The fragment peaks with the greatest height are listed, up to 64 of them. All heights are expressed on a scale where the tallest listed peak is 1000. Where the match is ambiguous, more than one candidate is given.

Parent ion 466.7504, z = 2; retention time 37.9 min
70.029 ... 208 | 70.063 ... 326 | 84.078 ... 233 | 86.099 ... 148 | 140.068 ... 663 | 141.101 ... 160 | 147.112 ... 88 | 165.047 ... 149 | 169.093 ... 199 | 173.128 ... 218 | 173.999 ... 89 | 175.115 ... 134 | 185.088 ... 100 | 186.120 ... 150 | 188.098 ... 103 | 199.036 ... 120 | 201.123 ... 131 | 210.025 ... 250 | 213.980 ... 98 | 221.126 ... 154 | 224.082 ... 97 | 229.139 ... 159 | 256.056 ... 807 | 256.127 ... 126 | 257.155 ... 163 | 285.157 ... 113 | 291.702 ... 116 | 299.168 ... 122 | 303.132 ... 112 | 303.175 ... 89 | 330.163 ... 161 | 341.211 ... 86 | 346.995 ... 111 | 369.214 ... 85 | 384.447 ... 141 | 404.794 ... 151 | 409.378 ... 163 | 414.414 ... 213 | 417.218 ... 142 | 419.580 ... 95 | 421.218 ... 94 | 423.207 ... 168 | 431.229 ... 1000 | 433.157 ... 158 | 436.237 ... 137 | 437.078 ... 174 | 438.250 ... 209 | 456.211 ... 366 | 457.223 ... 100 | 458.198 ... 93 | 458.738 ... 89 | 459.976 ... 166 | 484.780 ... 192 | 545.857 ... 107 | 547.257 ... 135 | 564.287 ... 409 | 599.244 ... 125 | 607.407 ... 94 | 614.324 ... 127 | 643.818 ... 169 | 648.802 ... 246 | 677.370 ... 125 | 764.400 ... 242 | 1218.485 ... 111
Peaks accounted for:
175.12,y1 +R
303.18,y2 +Q
417.22,y3 +N
564.29,y4 +F
677.37,y5 +L
764.40,y6 +S
431.23,y7²⁺ +P
169.09,b2 +AP
256.13,b3 +S
369.21,b4 +L
547.26,y4-NH3
141.10,a2
70.06,imm(P)
First choice: APSLFNQR
Assignment confidence: 99%
Mods: none | Formula: C41H65N13O12 | Calculated mass: 931.4876 Da | Precursor mass error: -1.4 ppm | Bonds covered: 7 of 7 | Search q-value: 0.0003 | Protein: Small ribosomal subunit protein eS1 (L484_006165, W9QKG7) | Location: 34-41 | Observed mass: 931.486 Da

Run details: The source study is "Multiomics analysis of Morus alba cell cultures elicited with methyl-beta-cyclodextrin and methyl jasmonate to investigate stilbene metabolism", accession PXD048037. This sample is of Morus alba origin. Conditions of this sample: material: suspension culture cells; extract: total protein, phenol extraction, tryptic digest. Proteins were proteolysed with trypsin. These are CID spectra acquired on 6550 iFunnel Q-TOF LC/MS.